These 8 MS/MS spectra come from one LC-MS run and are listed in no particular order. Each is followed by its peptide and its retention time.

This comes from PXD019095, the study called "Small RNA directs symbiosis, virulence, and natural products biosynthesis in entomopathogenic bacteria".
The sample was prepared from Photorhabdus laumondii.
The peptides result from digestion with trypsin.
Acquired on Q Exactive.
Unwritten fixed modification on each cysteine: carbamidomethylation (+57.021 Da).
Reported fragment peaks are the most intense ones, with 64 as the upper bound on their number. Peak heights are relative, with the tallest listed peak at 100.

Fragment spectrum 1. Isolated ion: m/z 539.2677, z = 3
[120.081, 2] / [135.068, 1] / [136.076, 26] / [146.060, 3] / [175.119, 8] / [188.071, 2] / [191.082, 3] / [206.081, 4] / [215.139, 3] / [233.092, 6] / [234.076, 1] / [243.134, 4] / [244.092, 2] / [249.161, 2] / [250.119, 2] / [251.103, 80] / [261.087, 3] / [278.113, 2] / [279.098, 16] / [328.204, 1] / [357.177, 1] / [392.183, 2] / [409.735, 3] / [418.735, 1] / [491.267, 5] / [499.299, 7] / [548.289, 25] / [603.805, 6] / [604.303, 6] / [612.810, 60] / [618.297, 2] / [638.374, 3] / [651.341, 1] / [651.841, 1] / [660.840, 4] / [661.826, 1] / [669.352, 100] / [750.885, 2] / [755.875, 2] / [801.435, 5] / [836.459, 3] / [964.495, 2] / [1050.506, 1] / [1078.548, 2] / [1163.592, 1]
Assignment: DYLENYYRPNLR
Est. probability: 99%
What each peak is: 175.12 y_1; 499.30 y_4; 328.20 y_5²⁺; 409.74 y_6²⁺; 491.27 y_7²⁺; 548.29 y_8²⁺; 612.81 y_9²⁺; 669.35 y_10²⁺; 750.89 y_11²⁺; 279.10 b_2; 392.18 b_3; 638.37 y_5-NH3; 801.44 y_6-NH3; 964.50 y_7-NH3; 1078.55 y_8-NH3; 603.81 y_9-H2O²⁺; 604.30 y_9-NH3²⁺; 660.84 y_10-NH3²⁺; 261.09 b_2-H2O; 251.10 a_2; 215.14 internal LE-CO; 243.13 internal LE; 244.09 internal EN; 250.12 internal NY-CO; 278.11 internal NY; 357.18 internal LEN; 136.08 imm. Y
tR = 37.7 min

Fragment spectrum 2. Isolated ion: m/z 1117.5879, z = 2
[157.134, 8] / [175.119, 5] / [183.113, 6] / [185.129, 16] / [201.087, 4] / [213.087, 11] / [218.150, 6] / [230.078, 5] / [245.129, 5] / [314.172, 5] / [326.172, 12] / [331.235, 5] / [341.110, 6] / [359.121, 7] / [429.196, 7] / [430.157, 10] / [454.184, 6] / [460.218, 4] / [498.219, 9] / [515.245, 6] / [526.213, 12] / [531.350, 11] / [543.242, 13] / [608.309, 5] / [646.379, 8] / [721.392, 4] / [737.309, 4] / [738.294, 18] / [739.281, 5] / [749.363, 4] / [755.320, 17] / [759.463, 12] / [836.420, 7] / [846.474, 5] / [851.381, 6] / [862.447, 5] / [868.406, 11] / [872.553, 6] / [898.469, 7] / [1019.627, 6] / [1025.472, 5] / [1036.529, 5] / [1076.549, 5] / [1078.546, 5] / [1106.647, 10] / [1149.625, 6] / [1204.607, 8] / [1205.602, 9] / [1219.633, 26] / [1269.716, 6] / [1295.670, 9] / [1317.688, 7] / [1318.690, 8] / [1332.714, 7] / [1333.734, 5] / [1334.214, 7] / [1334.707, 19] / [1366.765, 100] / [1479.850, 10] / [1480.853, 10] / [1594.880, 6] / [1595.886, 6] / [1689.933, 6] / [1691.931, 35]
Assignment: IAEDNPDLPYSFILDSLLAK
Est. probability: 99%
What each peak is: 218.15 y_2; 331.24 y_3; 531.35 y_5; 646.38 y_6; 759.46 y_7; 872.55 y_8; 1106.65 y_10; 1269.72 y_11; 1366.77 y_12; 1479.85 y_13; 1594.88 y_14; 1691.93 y_15; 846.47 y_15²⁺; 185.13 b_2; 314.17 b_3; 429.20 b_4; 543.24 b_5; 755.32 b_7; 868.41 b_8; 526.21 b_5-NH3; 737.31 b_7-H2O; 738.29 b_7-NH3; 851.38 b_8-NH3; 157.13 a_2; 515.25 a_5; 201.09 internal AE; 213.09 internal PD; 230.08 internal DN; 326.17 internal PDL; 341.11 internal EDN-H2O; 359.12 internal EDN; 430.16 internal AEDN; 608.31 internal PYSFI; 721.39 internal PYSFIL; 1480.85 y_13 isotope; 1595.89 y_14 isotope
tR = 82.1 min

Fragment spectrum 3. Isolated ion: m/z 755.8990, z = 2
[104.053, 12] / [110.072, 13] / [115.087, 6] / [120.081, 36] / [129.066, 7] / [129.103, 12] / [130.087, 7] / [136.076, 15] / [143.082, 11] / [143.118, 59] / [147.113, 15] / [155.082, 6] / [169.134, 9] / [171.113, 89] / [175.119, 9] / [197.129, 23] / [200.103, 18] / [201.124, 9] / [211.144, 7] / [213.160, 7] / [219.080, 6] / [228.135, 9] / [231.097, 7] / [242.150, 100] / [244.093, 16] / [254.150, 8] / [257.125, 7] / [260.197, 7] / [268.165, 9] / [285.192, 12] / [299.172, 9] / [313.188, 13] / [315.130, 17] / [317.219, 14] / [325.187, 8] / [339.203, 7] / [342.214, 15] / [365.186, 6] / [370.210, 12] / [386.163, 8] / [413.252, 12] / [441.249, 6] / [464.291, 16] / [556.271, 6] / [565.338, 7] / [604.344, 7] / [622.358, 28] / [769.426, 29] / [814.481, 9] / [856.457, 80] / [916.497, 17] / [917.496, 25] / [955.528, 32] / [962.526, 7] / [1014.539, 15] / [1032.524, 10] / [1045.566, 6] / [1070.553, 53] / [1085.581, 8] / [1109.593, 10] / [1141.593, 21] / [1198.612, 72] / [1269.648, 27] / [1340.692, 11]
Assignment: GLAAGADVSFGTFGLK
Est. probability: 99%
What each peak is: 147.11 y_1; 260.20 y_2; 317.22 y_3; 464.29 y_4; 565.34 y_5; 622.36 y_6; 769.43 y_7; 856.46 y_8; 955.53 y_9; 1070.55 y_10; 1141.59 y_11; 1198.61 y_12; 1269.65 y_13; 1340.69 y_14; 171.11 b_2; 242.15 b_3; 313.19 b_4; 370.21 b_5; 441.25 b_6; 556.27 b_7; 129.10 y_1-H2O; 130.09 y_1-NH3; 604.34 y_6-H2O; 143.12 a_2; 285.19 a_4; 342.21 a_5; 413.25 a_6; 115.09 internal AA-CO; 129.07 internal AG; 143.08 internal AA; 200.10 internal AAG; 244.09 internal GAD; 315.13 internal AGAD; 120.08 imm. F
tR = 60.6 min

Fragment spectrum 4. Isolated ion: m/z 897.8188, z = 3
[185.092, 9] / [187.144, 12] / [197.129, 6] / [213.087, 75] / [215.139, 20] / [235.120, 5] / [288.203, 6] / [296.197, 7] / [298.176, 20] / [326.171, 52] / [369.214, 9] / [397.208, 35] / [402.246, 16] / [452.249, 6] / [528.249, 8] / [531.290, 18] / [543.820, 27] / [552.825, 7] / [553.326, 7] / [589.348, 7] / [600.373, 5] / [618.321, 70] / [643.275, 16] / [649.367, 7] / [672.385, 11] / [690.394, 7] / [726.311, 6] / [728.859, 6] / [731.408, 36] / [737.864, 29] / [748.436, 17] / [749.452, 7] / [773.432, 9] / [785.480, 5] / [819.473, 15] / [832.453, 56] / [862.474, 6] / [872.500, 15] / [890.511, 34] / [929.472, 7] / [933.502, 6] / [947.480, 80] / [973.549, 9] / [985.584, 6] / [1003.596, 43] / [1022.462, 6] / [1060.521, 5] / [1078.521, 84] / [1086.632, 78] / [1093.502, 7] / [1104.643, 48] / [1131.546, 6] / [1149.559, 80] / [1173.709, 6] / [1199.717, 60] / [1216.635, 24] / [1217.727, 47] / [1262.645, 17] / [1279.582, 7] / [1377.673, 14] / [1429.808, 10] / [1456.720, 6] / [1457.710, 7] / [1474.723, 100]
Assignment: ITVTPHVAAITIPDIAMDTISENIR
Est. probability: 99%
What each peak is: 288.20 y_2; 402.25 y_3; 531.29 y_4; 618.32 y_5; 731.41 y_6; 832.45 y_7; 947.48 y_8; 1078.52 y_9; 1149.56 y_10; 1262.65 y_11; 1377.67 y_12; 1474.72 y_13; 737.86 y_13²⁺; 215.14 b_2; 649.37 b_6; 748.44 b_7; 819.47 b_8; 890.51 b_9; 1003.60 b_10; 1104.64 b_11; 552.83 b_11²⁺; 1217.73 b_12; 1429.81 b_14; 929.47 y_8-H2O; 1060.52 y_9-H2O; 1131.55 y_10-H2O; 1456.72 y_13-H2O; 728.86 y_13-H2O²⁺; 197.13 b_2-H2O; 296.20 b_3-H2O; 872.50 b_9-H2O; 985.58 b_10-H2O; 1086.63 b_11-H2O; 543.82 b_11-H2O²⁺; 1199.72 b_12-H2O; 187.14 a_2; 185.09 internal PD-CO; 213.09 internal PD; 235.12 internal PH; 298.18 internal VTP; 326.17 internal IPD; 397.21 internal PDIA; 528.25 internal PDIAM; 589.35 internal PHVAAI; 643.28 internal PDIAMD; 553.33 b_11²⁺ isotope; 749.45 b_7 isotope; 1457.71 y_13-H2O isotope
tR = 71.8 min

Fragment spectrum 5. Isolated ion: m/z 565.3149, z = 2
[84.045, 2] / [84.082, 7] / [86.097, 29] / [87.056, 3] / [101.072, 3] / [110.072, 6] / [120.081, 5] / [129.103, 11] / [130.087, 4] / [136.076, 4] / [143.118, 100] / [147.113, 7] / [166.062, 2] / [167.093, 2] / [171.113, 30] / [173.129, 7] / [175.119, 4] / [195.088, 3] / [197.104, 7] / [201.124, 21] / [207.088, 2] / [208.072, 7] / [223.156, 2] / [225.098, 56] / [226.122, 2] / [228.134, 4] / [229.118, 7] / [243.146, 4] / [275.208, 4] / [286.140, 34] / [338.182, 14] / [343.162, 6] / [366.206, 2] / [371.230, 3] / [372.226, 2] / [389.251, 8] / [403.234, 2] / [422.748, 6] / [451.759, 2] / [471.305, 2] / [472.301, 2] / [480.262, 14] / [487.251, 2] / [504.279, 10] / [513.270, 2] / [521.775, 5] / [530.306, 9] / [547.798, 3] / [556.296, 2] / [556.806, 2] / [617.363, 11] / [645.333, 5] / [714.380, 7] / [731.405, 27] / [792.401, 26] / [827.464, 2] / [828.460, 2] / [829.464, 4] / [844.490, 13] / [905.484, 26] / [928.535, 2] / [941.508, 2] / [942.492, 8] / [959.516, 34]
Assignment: GIDLNLDNKK
Est. probability: 99%
What each peak is: 147.11 y_1; 275.21 y_2; 389.25 y_3; 504.28 y_4; 617.36 y_5; 731.41 y_6; 366.21 y_6²⁺; 844.49 y_7; 422.75 y_7²⁺; 959.52 y_8; 480.26 y_8²⁺; 171.11 b_2; 286.14 b_3; 513.27 b_5; 129.10 y_1-H2O; 130.09 y_1-NH3; 372.23 y_3-NH3; 487.25 y_4-NH3; 714.38 y_6-NH3; 827.46 y_7-NH3; 941.51 y_8-H2O; 942.49 y_8-NH3; 143.12 a_2; 556.81 prec-NH3²⁺; 201.12 internal ID-CO; 228.13 internal LN; 229.12 internal ID; 243.15 internal NK; 343.16 internal DLN; 84.08 imm. K-NH3; 86.10 imm. L/I; 87.06 imm. N
tR = 24.6 min

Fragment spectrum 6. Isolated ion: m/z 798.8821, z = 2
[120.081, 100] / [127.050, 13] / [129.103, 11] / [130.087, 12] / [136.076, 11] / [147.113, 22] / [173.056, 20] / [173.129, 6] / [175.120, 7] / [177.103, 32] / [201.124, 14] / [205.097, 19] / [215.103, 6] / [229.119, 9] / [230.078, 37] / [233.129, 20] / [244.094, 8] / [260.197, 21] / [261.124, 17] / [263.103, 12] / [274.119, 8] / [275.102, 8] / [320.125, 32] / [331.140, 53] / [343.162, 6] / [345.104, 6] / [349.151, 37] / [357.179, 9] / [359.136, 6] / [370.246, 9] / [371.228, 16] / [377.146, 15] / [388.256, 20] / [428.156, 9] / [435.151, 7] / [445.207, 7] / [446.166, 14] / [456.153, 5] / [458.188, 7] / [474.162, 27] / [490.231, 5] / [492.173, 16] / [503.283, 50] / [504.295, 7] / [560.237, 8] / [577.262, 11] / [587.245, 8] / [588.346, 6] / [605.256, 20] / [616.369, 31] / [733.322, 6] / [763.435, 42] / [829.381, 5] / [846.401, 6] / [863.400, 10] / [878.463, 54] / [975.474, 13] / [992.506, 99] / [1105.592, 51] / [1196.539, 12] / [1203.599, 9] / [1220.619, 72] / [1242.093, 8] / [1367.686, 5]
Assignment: GDGFDLNDFLDQLK
Est. probability: 99%
What each peak is: 147.11 y_1; 260.20 y_2; 388.26 y_3; 503.28 y_4; 616.37 y_5; 763.44 y_6; 878.46 y_7; 992.51 y_8; 1105.59 y_9; 1220.62 y_10; 1367.69 y_11; 173.06 b_2; 230.08 b_3; 377.15 b_4; 492.17 b_5; 605.26 b_6; 129.10 y_1-H2O; 130.09 y_1-NH3; 370.25 y_3-H2O; 371.23 y_3-NH3; 975.47 y_8-NH3; 1203.60 y_10-NH3; 359.14 b_4-H2O; 474.16 b_5-H2O; 587.25 b_6-H2O; 349.15 a_4; 577.26 a_6; 177.10 internal GF-CO; 201.12 internal DL-CO; 205.10 internal GF; 229.12 internal DL; 244.09 internal DQ; 263.10 internal FD; 320.13 internal DGF; 343.16 internal DLN; 357.18 internal LDQ; 435.15 internal DGFD; 458.19 internal DLND; 490.23 internal FDLN; 120.08 imm. F; 504.30 y_4 isotope
tR = 73.9 min

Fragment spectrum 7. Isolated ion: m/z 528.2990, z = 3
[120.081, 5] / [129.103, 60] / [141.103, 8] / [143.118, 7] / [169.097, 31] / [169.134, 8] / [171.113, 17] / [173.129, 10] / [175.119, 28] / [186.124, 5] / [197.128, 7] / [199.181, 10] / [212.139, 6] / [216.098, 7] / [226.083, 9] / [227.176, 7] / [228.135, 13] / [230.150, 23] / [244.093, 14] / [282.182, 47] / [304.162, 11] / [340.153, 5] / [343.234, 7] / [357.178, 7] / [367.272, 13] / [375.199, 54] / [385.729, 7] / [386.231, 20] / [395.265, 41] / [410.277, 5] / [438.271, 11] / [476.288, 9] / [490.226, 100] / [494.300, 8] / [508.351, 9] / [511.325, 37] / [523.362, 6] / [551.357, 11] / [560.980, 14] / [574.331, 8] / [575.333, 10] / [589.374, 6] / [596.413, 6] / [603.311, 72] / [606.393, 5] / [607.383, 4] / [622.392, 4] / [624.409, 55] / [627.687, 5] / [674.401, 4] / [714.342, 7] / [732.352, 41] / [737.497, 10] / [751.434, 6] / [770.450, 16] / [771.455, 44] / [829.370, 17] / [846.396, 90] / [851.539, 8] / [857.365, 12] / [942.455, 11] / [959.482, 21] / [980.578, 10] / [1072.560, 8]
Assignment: TKPAIIINELDAER
Est. probability: 98%
What each peak is: 175.12 y_1; 304.16 y_2; 375.20 y_3; 490.23 y_4; 603.31 y_5; 732.35 y_6; 846.40 y_7; 959.48 y_8; 1072.56 y_9; 230.15 b_2; 511.33 b_5; 624.41 b_6; 737.50 b_7; 851.54 b_8; 980.58 b_9; 714.34 y_6-H2O; 829.37 y_7-NH3; 942.46 y_8-NH3; 212.14 b_2-H2O; 494.30 b_5-NH3; 606.39 b_6-H2O; 607.38 b_6-NH3; 596.41 a_6; 141.10 internal PA-CO; 169.10 internal PA; 199.18 internal II-CO; 216.10 internal NE-CO; 226.08 internal NE-H2O; 227.18 internal II; 228.14 internal IN; 244.09 internal NE; 282.18 internal PAI; 357.18 internal INE; 395.27 internal PAII; 410.28 internal KPAI; 508.35 internal PAIII; 622.39 internal PAIIIN
tR = 39.7 min

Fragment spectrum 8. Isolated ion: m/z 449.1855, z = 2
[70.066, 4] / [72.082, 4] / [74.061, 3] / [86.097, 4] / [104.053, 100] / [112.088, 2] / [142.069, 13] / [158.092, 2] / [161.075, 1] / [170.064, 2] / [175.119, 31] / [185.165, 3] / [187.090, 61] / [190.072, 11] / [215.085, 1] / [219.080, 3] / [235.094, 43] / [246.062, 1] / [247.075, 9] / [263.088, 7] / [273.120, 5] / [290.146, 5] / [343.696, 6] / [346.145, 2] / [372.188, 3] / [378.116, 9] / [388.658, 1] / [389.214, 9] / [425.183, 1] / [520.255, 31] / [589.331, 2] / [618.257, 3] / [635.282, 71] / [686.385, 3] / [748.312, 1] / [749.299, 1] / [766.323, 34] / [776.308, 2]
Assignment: MMDMVDR
Est. probability: 99%
What each peak is: 175.12 y_1; 290.15 y_2; 389.21 y_3; 520.26 y_4; 635.28 y_5; 766.32 y_6; 263.09 b_2; 378.12 b_3; 158.09 y_1-NH3; 273.12 y_2-NH3; 372.19 y_3-NH3; 618.26 y_5-NH3; 748.31 y_6-H2O; 749.30 y_6-NH3; 235.09 a_2; 219.08 internal MD-CO; 247.08 internal MD; 346.15 internal DMV; 72.08 imm. V; 104.05 imm. M; 112.09 imm. R-NH3
tR = 23.0 min